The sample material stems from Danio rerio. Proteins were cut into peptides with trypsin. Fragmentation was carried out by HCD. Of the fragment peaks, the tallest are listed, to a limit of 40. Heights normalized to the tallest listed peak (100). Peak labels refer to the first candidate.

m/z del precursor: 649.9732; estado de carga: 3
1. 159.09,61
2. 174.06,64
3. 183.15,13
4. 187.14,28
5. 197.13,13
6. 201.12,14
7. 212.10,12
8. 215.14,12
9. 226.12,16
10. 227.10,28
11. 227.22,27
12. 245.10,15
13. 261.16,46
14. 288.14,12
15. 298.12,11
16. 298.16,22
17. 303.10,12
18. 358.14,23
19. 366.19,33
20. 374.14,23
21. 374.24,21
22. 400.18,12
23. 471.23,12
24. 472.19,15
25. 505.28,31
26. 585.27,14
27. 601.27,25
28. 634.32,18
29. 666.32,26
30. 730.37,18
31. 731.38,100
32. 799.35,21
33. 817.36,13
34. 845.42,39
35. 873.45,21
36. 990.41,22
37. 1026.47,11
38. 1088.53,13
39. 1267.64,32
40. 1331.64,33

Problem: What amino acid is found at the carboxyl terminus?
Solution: Lysine, symbol K.

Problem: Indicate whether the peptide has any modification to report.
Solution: Yes, the peptide bears acetylation on the N-terminus and oxidation on M6.

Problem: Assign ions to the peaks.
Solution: 261.16: y2 +NK, 374.24: y3 +L, 505.28: y4 +M, 634.32: y5 +E, 731.38: y6 +P, 366.19: y6 2+, 845.42: y7 +N, 1331.64: y11, 666.32: y11 2+, 730.37: y12 2+ +K, 174.06: b1 +[Acetyl]-M, 303.10: b2 +E, 990.41: b7, 1267.64: y11-CH4SO, 212.10: int NP, 227.10: int PE, 245.10: int PM[Oxidation], 358.14: int PEM, 374.14: int PM[Oxidation]E, 471.23: int PEML, 472.19: int NPEM, 585.27: int PEMLN, 601.27: int PM[Oxidation]EIN, 159.09: imm. W

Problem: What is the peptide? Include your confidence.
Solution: [Acetyl]-MEWKPM[Oxidation]EINPEMLNK
Confidence in the match: confident, 99%

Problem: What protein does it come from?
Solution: Ubiquitin carboxyl-terminal hydrolase (uchl1, Q7ZTI4), residues 1 to 15.

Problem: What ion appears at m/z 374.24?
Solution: m/z 374.24 is y3: the last 3 residues (LNK), charge 1+.